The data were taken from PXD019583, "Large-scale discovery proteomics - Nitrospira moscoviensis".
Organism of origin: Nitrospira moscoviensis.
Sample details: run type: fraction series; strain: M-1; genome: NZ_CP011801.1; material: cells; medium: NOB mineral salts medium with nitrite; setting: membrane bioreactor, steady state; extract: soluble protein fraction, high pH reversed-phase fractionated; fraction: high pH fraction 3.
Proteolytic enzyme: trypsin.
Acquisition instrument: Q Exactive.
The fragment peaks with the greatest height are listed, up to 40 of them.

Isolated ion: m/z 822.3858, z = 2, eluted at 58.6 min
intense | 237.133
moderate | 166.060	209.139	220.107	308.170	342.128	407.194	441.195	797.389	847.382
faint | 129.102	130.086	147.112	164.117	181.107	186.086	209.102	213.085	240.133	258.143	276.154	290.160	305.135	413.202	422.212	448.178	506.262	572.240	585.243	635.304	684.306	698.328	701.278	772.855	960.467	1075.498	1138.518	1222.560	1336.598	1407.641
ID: VHANFDIPDEVMEK (0.99)
Precursor mass error: -5.5 ppm
Order taken from the database: P8-D9
Peak labels: [(237.133, "b2"), (847.382, "y7"), (308.170, "b3"), (342.128, "internal PDE"), (407.194, "y3"), (209.139, "a2"), (797.389, "b7"), (441.195, "internal DIPD"), (147.112, "y1"), (209.102, "internal HA"), (960.467, "y8"), (684.306, "b6"), (129.102, "y1-H2O"), (258.143, "y2-H2O"), (276.154, "y2"), (1407.641, "y12"), (506.262, "y4"), (635.304, "y5"), (130.086, "y1-NH3"), (213.085, "internal PD"), (448.178, "internal ANFD"), (1336.598, "y11"), (701.278, "internal PDEVME"), (1138.518, "b10"), (422.212, "b4"), (1075.498, "y9"), (572.240, "internal PDEVM"), (186.086, "internal AN"), (772.855, "y13++"), (1222.560, "y10"), (290.160, "b3-H2O"), (181.107, "internal HA-CO")]